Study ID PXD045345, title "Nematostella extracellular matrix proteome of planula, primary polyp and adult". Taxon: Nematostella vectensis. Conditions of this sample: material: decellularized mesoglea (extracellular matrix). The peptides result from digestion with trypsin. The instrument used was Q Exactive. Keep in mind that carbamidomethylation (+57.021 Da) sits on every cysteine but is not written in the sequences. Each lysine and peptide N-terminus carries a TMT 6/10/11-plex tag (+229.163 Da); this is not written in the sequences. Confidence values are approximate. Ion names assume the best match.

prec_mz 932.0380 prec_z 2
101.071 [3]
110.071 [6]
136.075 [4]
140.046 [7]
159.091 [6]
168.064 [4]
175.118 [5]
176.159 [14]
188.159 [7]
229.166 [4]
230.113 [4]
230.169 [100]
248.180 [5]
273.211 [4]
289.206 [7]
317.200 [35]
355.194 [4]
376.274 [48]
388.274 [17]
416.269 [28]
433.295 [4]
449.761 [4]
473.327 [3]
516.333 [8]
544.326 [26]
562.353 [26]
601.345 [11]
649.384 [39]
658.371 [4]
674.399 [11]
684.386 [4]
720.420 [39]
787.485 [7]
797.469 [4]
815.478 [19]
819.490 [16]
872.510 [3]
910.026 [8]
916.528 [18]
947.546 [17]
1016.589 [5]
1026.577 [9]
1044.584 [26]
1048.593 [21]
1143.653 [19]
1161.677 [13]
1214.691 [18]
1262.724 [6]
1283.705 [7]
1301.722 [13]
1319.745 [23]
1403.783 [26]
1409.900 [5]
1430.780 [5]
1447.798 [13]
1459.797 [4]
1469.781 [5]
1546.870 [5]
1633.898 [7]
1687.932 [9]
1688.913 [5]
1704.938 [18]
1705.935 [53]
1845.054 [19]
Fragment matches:
mz,ion
101.07,imm. Q
159.09,imm. W
230.11,internal TQ
230.17,tag ion
289.21,a1+
317.20,b1+
376.27,y1+
388.27,a2+
416.27,b2+
516.33,a3+
544.33,b3+
562.35,y2+
601.35,b4+
649.38,y3+
684.39,b5-H2O+
720.42,y4+
787.49,a6+
797.47,b6-H2O+
815.48,b6+
819.49,y5+
916.53,b7+
947.55,y6+
1016.59,a8+
1026.58,b8-H2O+
1044.58,b8+
1048.59,y7+
1143.65,b9+
1161.68,y8+
1214.69,b10+
1262.72,y9+
1283.71,b11-H2O+
1301.72,b11+
1319.75,y10+
1430.78,y11-NH3+
1447.80,y11+
1469.78,b12-H2O+
1546.87,y12+
Best candidate: SVQGTLTQVASWK
Assignment confidence: secure
Next best: n/a
Mods: only the fixed ones; Calculated mass: 1862.0667 Da; Precursor mass error: -2.8 ppm; Intensity explained: 73%; Cleavages seen: 12 of 12; Protein match: Voltage-dependent calcium channel alpha-2/delta subunit conserved region domain-containing protein (NEMVEDRAFT_v1g199711, A7RNH2); Observed mass: 1862.061 Da; Order not fixed by the main ion series: none